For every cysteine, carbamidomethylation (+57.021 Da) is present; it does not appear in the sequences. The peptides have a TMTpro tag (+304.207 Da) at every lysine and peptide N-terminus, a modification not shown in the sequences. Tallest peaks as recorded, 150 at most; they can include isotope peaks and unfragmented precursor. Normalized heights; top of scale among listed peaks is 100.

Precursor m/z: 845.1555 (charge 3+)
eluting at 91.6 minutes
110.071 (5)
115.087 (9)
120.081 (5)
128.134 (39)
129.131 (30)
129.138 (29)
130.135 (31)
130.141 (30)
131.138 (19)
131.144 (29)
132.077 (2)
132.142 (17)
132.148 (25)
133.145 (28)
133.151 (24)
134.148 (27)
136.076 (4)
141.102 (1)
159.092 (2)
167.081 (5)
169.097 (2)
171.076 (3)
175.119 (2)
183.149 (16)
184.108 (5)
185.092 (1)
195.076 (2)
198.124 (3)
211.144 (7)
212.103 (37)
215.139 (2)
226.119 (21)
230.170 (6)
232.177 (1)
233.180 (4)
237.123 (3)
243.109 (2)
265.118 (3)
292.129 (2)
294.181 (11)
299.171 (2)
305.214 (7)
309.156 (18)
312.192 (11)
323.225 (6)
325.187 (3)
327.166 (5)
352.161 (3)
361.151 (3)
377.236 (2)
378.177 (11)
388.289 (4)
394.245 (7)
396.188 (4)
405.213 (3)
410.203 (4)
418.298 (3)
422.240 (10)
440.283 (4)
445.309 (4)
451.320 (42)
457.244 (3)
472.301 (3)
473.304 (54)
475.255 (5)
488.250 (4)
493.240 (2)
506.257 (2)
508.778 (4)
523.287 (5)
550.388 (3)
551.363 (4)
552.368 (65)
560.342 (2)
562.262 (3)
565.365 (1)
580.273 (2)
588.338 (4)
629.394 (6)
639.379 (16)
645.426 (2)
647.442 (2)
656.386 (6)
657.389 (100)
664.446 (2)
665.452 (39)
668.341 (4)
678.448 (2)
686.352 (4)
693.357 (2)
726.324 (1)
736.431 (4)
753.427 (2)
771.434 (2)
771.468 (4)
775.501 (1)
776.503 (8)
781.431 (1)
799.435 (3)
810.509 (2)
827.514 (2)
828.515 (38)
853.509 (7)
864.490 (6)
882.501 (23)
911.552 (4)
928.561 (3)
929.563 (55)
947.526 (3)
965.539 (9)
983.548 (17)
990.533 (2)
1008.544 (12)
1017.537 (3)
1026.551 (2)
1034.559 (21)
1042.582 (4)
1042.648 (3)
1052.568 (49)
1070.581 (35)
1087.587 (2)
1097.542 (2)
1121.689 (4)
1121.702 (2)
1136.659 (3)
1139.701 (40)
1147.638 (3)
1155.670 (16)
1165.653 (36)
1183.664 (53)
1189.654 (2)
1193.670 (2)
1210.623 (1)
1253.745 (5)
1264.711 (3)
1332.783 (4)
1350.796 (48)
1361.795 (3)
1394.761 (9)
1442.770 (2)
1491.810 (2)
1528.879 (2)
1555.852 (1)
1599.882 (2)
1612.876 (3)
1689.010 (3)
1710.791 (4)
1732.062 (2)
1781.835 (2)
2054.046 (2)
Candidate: PAPSPQTSIPNPITYLTK, 0.99
Modified residues: only the fixed ones
Chemical formula: C104[13C]14H191N23[15N]4O33
Precursor error: -0.1 ppm
Explained intensity: 83%
Cleavages seen: 14 of 17
Protein: NADH dehydrogenase [ubiquinone] 1 beta subcomplex subunit 10 (Ndufb10, A6HCX0)
Observed mass: 2532.445 Da
Termini: one end was not made by the enzyme
Order taken from the database: P1-A2, P3-S4, P5-Q6
Identified fragments: 451.320: y1; 552.368: y2; 665.452: y3; 828.515: y4; 929.563: y5; 1042.648: y6; 1139.701: y7; 1253.745: y8; 1350.796: y9; 473.304: b2; 657.389: b4; 882.501: b6; 983.548: b7; 1070.581: b8; 1183.664: b9; 1394.761: b11; 1491.810: b12; 647.442: y3-H2O; 810.509: y4-H2O; 911.552: y5-H2O; 1121.689: y7-H2O; 1332.783: y9-H2O; 639.379: b4-H2O; 736.431: b5-H2O; 864.490: b6-H2O; 965.539: b7-H2O; 1052.568: b8-H2O; 1165.653: b9-H2O; 445.309: a2; 629.394: a4; 1042.582: a8; 1155.670: a9; 141.102: internal AP-CO; 167.081: internal PS-H2O; 169.097: internal AP; 183.149: internal IP-CO; 184.108: internal PN-CO; 185.092: internal PS; 198.124: internal PQ-CO; 211.144: internal IP; 212.103: internal PN; 215.139: internal IT; 226.119: internal PQ; 237.123: internal TY-CO; 265.118: internal TY; 294.181: internal PIT-H2O; 309.156: internal PNP; 312.192: internal PIT; 325.187: internal IPN; 327.166: internal PQT; 410.203: internal PSPQ; 422.240: internal IPNP; 475.255: internal PITY; 523.287: internal PNPIT; 588.338: internal PITYL; 686.352: internal PNPITY; 136.076: imm Y; 305.214: intact tag; 128.134: tag reporter; 129.131: tag reporter; 129.138: tag reporter; 130.135: tag reporter; 130.141: tag reporter; 131.138: tag reporter; 131.144: tag reporter; 132.142: tag reporter; 132.148: tag reporter; 133.145: tag reporter; 133.151: tag reporter; 134.148: tag reporter

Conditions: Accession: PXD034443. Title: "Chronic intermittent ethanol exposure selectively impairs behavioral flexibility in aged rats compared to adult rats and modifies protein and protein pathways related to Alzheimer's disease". The sample was taken from Rattus norvegicus. Sample conditions: material: hippocampus; time: aged (70 weeks old at start); tmt mix: ethanol gavage and water gavage rats; fraction: 5. Proteins were cut into peptides with trypsin. These spectra were measured on Q Exactive HF.